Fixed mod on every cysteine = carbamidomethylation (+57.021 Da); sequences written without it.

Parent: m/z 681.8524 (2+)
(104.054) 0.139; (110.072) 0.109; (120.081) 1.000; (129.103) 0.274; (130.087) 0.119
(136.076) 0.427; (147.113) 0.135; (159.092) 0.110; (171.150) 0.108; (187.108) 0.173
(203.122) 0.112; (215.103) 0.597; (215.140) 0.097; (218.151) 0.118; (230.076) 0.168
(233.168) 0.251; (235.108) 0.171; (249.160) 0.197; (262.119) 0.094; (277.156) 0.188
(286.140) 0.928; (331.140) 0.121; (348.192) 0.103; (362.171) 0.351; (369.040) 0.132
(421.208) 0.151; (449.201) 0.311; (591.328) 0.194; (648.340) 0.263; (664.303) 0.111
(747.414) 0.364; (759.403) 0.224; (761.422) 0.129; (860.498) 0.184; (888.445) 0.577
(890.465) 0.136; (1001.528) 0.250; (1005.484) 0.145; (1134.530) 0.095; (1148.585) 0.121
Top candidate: VDFIENNAELAK
How sure: 0.99
Modified residues: none | Formula: C60H95N15O21 | Mass error: +5.5 ppm | Bonds covered: 6 of 11 | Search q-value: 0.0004 | Protein: SH3 domain-containing protein (NEMVEDRAFT_v1g23919, A7SC74) | Position in protein: 46-57 | Measured neutral mass: 1361.690 Da | Order not shown by the fragments: V1-D2, N6-L10
Peak assignments:
(104.054) 0.139 <unassigned>; (110.072) 0.109 <unassigned>; (120.081) 1.000 <imm F>; (129.103) 0.274 <y1-H2O>; (130.087) 0.119 <y1-NH3>
(136.076) 0.427 <unassigned>; (147.113) 0.135 <y1>; (159.092) 0.110 <unassigned>; (171.150) 0.108 <unassigned>; (187.108) 0.173 <a2>
(203.122) 0.112 <unassigned>; (215.103) 0.597 <b2>; (215.140) 0.097 <unassigned>; (218.151) 0.118 <y2>; (230.076) 0.168 <unassigned>
(233.168) 0.251 <unassigned>; (235.108) 0.171 <unassigned>; (249.160) 0.197 <unassigned>; (262.119) 0.094 <unassigned>; (277.156) 0.188 <unassigned>
(286.140) 0.928 <unassigned>; (331.140) 0.121 <unassigned>; (348.192) 0.103 <unassigned>; (362.171) 0.351 <b3>; (369.040) 0.132 <unassigned>
(421.208) 0.151 <unassigned>; (449.201) 0.311 <unassigned>; (591.328) 0.194 <unassigned>; (648.340) 0.263 <unassigned>; (664.303) 0.111 <unassigned>
(747.414) 0.364 <unassigned>; (759.403) 0.224 <y7>; (761.422) 0.129 <unassigned>; (860.498) 0.184 <unassigned>; (888.445) 0.577 <y8>
(890.465) 0.136 <unassigned>; (1001.528) 0.250 <y9>; (1005.484) 0.145 <unassigned>; (1134.530) 0.095 <unassigned>; (1148.585) 0.121 <unassigned>

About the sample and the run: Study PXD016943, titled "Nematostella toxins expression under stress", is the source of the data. Species: Nematostella vectensis. The sample: material: whole polyps (3 females pooled); strain: North Carolina population; treatment: control (20 °C, normal conditions). Enzyme: trypsin. Setup: Q Exactive, HCD.